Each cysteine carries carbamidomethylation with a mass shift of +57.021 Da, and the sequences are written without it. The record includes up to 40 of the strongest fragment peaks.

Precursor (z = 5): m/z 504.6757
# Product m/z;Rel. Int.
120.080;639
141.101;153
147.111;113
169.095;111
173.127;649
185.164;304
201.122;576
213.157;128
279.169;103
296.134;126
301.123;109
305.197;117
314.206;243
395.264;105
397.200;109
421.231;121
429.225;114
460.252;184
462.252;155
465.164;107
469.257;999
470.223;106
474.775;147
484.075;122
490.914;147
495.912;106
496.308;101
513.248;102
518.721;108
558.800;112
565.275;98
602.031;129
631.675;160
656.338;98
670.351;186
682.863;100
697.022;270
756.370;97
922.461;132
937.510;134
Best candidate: SLLVTLASHLPSDFTPAVHASLDK 90%
Modified residues: none
Share of listed intensity explained: 64%
Bond coverage: 6 of 23
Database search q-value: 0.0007
Order not shown by the fragments: S1-L2, V4-T15, P16-V18, H19-A20, S21-D23
Fragment ions: [(120.080, "immonium F"), (141.101, "internal-PA-CO"), (147.111, "y1"), (169.095, "internal-PA"), (173.127, "a2"), (185.164, "internal-LV-CO"), (201.122, "b2"), (213.157, "internal-LV"), (296.134, "internal-ASH"), (314.206, "b3"), (395.264, "b4-H2O"), (460.252, "y9-H2O(2+)"), (462.252, "y4"), (469.257, "y9(2+)"), (496.308, "b5-H2O"), (670.351, "y6"), (937.510, "y9")]

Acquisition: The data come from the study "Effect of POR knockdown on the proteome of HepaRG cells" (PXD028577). The biological material was derived from Homo sapiens. The sample: strain: HepaRG; material: differentiated HepaRG cells. Protein digestion was performed with trypsin. MS instrument: 6550 iFunnel Q-TOF LC/MS.